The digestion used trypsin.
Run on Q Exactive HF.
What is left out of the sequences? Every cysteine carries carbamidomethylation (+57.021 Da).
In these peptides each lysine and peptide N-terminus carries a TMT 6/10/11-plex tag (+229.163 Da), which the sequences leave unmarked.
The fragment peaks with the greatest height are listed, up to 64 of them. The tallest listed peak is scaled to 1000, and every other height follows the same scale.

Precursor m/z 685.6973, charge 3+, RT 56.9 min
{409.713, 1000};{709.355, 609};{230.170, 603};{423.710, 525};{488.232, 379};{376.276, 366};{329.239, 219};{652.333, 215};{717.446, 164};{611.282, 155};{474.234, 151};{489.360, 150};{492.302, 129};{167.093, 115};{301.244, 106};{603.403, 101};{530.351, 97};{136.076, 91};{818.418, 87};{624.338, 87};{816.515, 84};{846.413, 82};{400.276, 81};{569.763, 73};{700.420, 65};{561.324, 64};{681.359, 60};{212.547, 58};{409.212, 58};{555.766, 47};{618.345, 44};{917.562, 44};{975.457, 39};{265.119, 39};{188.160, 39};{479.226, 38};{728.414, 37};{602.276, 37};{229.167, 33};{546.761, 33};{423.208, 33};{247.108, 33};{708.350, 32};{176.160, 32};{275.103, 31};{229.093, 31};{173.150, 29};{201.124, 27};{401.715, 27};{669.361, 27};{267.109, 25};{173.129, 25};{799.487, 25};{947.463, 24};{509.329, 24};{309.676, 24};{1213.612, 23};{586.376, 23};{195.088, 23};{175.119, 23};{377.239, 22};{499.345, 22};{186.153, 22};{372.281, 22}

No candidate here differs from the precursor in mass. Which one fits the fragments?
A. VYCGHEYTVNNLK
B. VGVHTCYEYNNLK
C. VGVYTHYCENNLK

Choice A (VYCGHEYTVNNLK). Looking at matched b and y ions, we get 15 for A, 5 for B and 5 for C.

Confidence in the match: secure
Fragment ions:
136.076 → immonium Y
167.093 → GH-CO internal
173.129 → TV-CO internal
195.088 → GH internal
201.124 → TV internal
229.093 → NN internal
230.170 → tag ion
247.108 → YT-H2O internal
265.119 → YT internal
267.109 → HE internal
301.244 → a1
329.239 → b1
376.276 → y1
423.710 → b5 2+
479.226 → b6-H2O 2+
488.232 → b6 2+
489.360 → y2
492.302 → b2
569.763 → b7 2+
586.376 → y3-NH3
603.403 → y3
611.282 → b8-H2O 2+
624.338 → a3
652.333 → b3
681.359 → a4
700.420 → y4-NH3
709.355 → b4
717.446 → y4
799.487 → y5-NH3
816.515 → y5
818.418 → a5
846.413 → b5
917.562 → y6
947.463 → a6
975.457 → b6